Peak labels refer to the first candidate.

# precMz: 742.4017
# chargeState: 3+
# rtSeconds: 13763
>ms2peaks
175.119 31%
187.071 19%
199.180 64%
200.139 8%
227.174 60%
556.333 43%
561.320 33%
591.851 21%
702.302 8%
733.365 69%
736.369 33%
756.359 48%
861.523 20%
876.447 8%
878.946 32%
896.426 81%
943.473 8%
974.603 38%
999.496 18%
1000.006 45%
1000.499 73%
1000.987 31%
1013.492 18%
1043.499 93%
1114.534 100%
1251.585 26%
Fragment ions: 1114.534 -> y10 | 1043.499 -> y9 | 896.426 -> y8 | 733.365 -> y7 | 199.180 -> a2 | 227.174 -> b2 | 1000.006 -> y18++ | 556.333 -> b10++ | 974.603 -> b9 | 561.320 -> y5 | 878.946 -> y16++ | 175.119 -> y1 | 1251.585 -> y11 | 591.851 -> b11++ | 861.523 -> b8 | 943.473 -> y17++
Match: ILLEHLAALHAFYGDVMGVR, 0.99
Chemical formula: C103H161N27O26S
Calculated mass: 2224.1827 Da
Precursor mass error: +0.3 ppm
Intensity explained: 74%
Cleavages seen: 11 of 19
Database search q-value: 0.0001
Protein's organism: Pseudomonas putida
Neutral mass: 2224.183 Da
Residues whose order the peaks leave open: H5-A8, G14-D15, V16-V19

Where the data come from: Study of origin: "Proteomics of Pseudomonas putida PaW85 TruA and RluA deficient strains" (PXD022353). Species of origin: Pseudomonas putida KT2440. Sample conditions: strain: PaW85 (KT2440 isogenic); material: whole cells; genotype: truA deletion; medium: M9 glucose + casamino acids; time: mid-log phase. Protease for the digest: trypsin. Tandem mass spectra were obtained on LTQ Orbitrap XL.